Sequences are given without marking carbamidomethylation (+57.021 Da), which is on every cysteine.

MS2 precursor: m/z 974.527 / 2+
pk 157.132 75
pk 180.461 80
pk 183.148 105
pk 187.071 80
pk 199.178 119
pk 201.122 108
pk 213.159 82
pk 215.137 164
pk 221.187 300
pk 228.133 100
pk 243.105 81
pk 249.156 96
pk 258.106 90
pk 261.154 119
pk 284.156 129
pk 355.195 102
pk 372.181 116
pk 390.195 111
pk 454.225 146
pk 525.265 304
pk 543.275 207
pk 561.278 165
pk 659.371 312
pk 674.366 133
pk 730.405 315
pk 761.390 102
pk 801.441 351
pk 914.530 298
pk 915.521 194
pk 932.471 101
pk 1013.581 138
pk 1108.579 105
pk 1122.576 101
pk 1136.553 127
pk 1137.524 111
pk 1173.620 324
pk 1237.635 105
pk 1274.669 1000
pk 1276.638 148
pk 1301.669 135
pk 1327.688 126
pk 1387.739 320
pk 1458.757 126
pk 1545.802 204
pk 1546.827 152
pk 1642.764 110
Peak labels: 187.071 (EG internal), 213.159 (VL internal), 215.137 (TL internal), 261.154 (y3+), 284.156 (b3-H2O+), 372.181 (y4-H2O+), 390.195 (y4+), 543.275 (b6-H2O+), 561.278 (b6+), 659.371 (y7+), 674.366 (b7+), 730.405 (y8+), 801.441 (y9+), 914.530 (y10+), 1013.581 (y11+), 1173.620 (y12+), 1274.669 (y13+), 1387.739 (y14+), 1545.802 (y16+)
Leading candidate: STLTSAITCVLAAGLVEGGK [near certain]
Formula: C83H146N22O29S
Cleavages seen: 11 of 19
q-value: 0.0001
Species: Aquifex aeolicus
Residues the ladder does not order: S1-T4, S5-A6, G14-V16, G18-K20

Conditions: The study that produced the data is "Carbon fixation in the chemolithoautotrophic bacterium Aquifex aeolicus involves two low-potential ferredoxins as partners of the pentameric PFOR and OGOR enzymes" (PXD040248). This one is from Aquifex aeolicus. Experimental condition: strain: VF5; material: cells; medium: SME mineral medium with thiosulfate under H2/CO2; time: late exponential phase; extract: total protein extract (5% SDS), S-Trap digestion. Digestion: trypsin. Setup: Q Exactive, HCD.